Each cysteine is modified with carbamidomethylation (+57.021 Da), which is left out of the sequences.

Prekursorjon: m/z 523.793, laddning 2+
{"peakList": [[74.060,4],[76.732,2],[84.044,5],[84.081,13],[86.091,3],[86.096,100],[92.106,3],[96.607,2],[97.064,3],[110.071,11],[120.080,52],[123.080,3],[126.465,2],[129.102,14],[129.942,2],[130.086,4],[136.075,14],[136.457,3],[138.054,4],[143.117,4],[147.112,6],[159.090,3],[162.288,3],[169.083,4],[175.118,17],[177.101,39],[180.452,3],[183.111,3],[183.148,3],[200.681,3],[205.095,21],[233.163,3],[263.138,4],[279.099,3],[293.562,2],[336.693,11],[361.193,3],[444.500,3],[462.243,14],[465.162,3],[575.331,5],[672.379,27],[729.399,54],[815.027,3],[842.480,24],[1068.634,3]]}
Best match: GFLGPLTWR, 99%
Modified residues: none
Formula: C51H75N13O11
Calculated monoisotopic mass: 1045.5709 Da
Intensity explained: 73%
Bond coverage: 7 of 8
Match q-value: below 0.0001
Order taken from the database: G1-F2
Annotated peaks: imm T (74.060), imm L/I (86.096), imm F (120.080), imm W (159.090), y1 (175.118), a2 (177.101), b2 (205.095), y5++ (336.693), y2 (361.193), y3 (462.243), y4 (575.331), y5 (672.379), y6 (729.399), y7 (842.480)

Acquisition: Taxon: Mytilus edulis. For digestion, trypsin was used. Data acquired on Q Exactive.